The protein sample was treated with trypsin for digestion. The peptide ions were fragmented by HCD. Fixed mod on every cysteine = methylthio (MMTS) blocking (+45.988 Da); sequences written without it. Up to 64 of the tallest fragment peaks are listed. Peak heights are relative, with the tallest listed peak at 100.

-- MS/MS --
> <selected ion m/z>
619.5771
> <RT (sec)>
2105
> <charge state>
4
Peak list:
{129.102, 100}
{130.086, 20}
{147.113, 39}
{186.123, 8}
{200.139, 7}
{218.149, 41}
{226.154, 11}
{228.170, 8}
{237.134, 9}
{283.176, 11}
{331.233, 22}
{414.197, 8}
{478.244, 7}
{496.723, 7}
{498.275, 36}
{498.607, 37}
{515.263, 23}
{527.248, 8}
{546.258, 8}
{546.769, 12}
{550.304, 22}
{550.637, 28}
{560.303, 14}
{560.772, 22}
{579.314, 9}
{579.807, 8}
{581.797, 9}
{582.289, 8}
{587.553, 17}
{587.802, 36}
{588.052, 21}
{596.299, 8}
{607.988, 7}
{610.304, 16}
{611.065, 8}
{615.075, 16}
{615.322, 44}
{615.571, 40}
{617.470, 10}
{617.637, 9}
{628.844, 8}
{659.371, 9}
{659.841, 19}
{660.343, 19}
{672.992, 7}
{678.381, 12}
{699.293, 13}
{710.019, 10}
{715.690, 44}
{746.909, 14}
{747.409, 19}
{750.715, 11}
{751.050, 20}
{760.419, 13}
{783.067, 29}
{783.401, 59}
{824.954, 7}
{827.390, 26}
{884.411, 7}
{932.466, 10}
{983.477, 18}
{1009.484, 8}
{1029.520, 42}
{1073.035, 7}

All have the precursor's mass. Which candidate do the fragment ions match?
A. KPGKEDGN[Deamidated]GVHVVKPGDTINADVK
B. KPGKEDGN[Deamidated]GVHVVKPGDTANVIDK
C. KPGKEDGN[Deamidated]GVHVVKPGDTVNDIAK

C

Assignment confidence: 90%
What each peak is:
y1-H2O	129.10
y1-NH3	130.09
y1	147.11
internal GK	186.12
y2-H2O	200.14
y2	218.15
b2	226.15
internal VK	228.17
internal VH	237.13
b3	283.18
y3	331.23
b8²⁺	414.20
y14³⁺	498.28
y14³⁺ 13C	498.61
y10²⁺	515.26
internal PGKED	527.25
y16³⁺	550.30
y16³⁺ 13C	550.64
y5	560.30
b11²⁺	560.77
y11²⁺	579.31
y23⁴⁺	587.55
y23⁴⁺ 13C	587.80
y23⁴⁺ 13C2	588.05
b12²⁺	610.30
precursor-H2O⁴⁺	615.08
precursor-NH3⁴⁺	615.32
precursor-NH3⁴⁺ 13C	615.57
y12²⁺	628.84
y6	659.37
b13²⁺	659.84
b13²⁺ 13C	660.34
y13²⁺	678.38
b21³⁺	715.69
y14²⁺	746.91
y14²⁺ 13C	747.41
y22³⁺	750.72
y22³⁺ 13C	751.05
y7	760.42
y23³⁺	783.07
y23³⁺ 13C	783.40
y16²⁺	824.95
b8	827.39
b9	884.41
y9	932.47
b10	983.48
y10	1029.52
b21²⁺	1073.04